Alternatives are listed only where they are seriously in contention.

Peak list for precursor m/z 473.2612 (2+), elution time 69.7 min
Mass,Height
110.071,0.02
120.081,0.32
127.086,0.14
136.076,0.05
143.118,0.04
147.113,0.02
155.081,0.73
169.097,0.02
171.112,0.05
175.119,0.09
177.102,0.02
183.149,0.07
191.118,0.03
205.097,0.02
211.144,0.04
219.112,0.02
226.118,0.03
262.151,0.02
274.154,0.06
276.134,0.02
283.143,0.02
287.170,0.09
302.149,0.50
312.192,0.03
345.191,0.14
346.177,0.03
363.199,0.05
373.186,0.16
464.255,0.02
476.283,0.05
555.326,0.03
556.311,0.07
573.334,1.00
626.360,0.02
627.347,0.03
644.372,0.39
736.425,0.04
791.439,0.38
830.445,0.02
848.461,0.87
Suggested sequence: (ac)-MKALDGLR
Estimated probability: 65%
Next best: MK(ac)ALDGLR 5%
Positional isomers that this scan does not fully resolve.
Peaks accounted for for the leading candidate: internal-GL-CO = 143.118 | internal-GL = 171.112 | y1 = 175.119 | a2 = 274.154 | y5(2+) = 287.170 | b2 = 302.149 | a3 = 345.191 | b3 = 373.186 | precursor-H2O(2+) = 464.255 | y5-H2O = 555.326 | y5-NH3 = 556.311 | y5 = 573.334 | y6-H2O = 626.360 | y6-NH3 = 627.347 | y6 = 644.372

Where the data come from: The study's record names Homo sapiens and Mus musculus. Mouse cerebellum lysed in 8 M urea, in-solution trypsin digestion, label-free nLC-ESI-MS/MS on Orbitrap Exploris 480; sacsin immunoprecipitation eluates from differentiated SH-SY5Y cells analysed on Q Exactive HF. Proteins were proteolysed with trypsin. The experiment used HCD for fragmentation.